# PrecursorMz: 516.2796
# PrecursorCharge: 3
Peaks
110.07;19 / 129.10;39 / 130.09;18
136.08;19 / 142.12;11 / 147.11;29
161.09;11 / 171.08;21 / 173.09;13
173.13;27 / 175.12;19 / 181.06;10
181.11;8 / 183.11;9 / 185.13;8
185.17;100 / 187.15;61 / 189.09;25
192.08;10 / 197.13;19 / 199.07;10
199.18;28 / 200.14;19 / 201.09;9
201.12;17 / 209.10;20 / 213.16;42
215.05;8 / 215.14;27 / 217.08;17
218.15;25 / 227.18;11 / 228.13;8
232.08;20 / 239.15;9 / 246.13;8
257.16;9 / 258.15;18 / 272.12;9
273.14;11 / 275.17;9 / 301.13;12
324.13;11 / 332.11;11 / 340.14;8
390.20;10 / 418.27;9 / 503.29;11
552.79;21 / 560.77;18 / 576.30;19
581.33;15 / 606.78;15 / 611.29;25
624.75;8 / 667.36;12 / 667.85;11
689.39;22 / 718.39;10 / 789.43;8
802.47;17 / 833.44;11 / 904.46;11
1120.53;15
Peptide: VLLTSEDAHYSIAK
Confidence: 0.99
Modified residues: none | Monoisotopic mass: 1545.8039 Da | Error: +8.5 ppm | Explained intensity: 41% | Backbone bonds with an ion: 10 of 13 | Residues whose order the peaks leave open: V1-L2, S5-E6, S11-I12
Ion assignments: 110.07 is immonium H, 129.10 is y1-H2O+, 130.09 is y1-NH3+, 136.08 is immonium Y, 147.11 is y1+, 185.17 is a2+, 200.14 is y2-H2O+, 201.12 is y2-NH3+, 213.16 is b2+, 218.15 is y2+, 324.13 is internal-DAH, 332.11 is internal-SED, 418.27 is y4+, 560.77 is y10++, 581.33 is y5+, 611.29 is y11++, 718.39 is y6+, 789.43 is y7+, 904.46 is y8+, 1120.53 is y10+

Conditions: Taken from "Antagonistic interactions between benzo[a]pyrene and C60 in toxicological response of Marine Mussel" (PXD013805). Biological source: Mytilus galloprovincialis. Experimental condition: material: digestive gland. Digestion was done with trypsin. The peptides were measured on LTQ Orbitrap Velos.